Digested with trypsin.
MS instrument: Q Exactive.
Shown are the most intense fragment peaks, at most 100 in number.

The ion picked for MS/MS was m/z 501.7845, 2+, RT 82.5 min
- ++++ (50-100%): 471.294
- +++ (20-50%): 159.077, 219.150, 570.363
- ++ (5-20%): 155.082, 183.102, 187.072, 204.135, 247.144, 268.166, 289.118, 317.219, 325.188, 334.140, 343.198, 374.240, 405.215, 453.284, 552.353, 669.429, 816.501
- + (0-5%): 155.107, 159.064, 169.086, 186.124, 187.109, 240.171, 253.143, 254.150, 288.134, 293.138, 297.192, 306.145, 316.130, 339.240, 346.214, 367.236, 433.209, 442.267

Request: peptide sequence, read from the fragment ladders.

Since the precursor at m/z 501.7845 has charge 2+, its neutral mass is 1001.554 Da.

The y series is read from the C-terminus and starts from water plus a proton (19.018):
y2 204.135: +185.117 = a gap that could be G + K
y3 317.219: +113.084 = L/I
y4 374.240: +57.021 = G
y5 471.294: +97.054 = P
y6 570.363: +99.069 = V
y7 669.429: +99.066 = V
y8 816.501: +147.072 = F
Interval from the last y ion to the full peptide (MH+): 186.06 = a gap that could be W, or A + D, or E + G

The b series is read from the N-terminus and starts from a proton (1.007):
b(n) 187.072: +186.065 = a gap that could be W, or A + D, or E + G
b(n) 334.140: +147.068 = F
b(n) 433.209: +99.069 = V

From these steps alone: [186.065 Da]FVVPGL[185.117 Da]. Each L may be isoleucine.

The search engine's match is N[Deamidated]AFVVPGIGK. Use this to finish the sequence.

N[Deamidated]A accounts for the 186.065 gap (calc. 186.064).
GK accounts for the 185.117 gap (calc. 185.116).
Calculated mass 1001.555 Da; observed 1001.554 Da.

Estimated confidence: high
Ion assignments: 471.29 = y5+, 570.36 = y6+, 219.15 = int FV-CO, 159.08 = a2+, 247.14 = int FV, 334.14 = b3+, 187.07 = b2+, 669.43 = y7+, 204.14 = y2+, 268.17 = int PGI, 155.08 = int PG, 374.24 = y4+, 816.50 = y8+, 317.22 = y3+, 405.22 = a4+, 325.19 = int PGIG, 367.24 = int VPGI, 433.21 = b4+, 186.12 = y2-H2O+, 254.15 = int VPG, 346.21 = int FVV, 306.15 = a3+, 316.13 = b3-H2O+, 187.11 = y2-NH3+